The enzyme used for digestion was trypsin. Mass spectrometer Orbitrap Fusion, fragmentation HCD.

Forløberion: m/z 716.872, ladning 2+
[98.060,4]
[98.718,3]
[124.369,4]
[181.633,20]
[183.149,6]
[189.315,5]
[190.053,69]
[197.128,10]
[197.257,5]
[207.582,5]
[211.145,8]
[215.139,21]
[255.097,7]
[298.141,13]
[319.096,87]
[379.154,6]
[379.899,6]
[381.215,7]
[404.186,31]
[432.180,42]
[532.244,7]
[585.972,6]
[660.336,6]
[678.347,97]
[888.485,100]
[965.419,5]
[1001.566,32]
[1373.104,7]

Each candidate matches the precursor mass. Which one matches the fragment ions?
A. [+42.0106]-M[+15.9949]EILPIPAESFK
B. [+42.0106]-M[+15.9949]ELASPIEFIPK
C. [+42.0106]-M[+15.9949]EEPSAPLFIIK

[+42.0106]-M[+15.9949]EILPIPAESFK, candidate A.

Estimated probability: 99%
Assigned peaks:
183.149 → internal LP-CO
190.053 → b(1)
211.145 → internal LP
255.097 → b(2)-CH4SO
298.141 → internal PAE
319.096 → b(2)
381.215 → y(3)
404.186 → a(3)
432.180 → b(3)
532.244 → internal PAESF
660.336 → y(6)-H2O
678.347 → y(6)
888.485 → y(8)
1001.566 → y(9)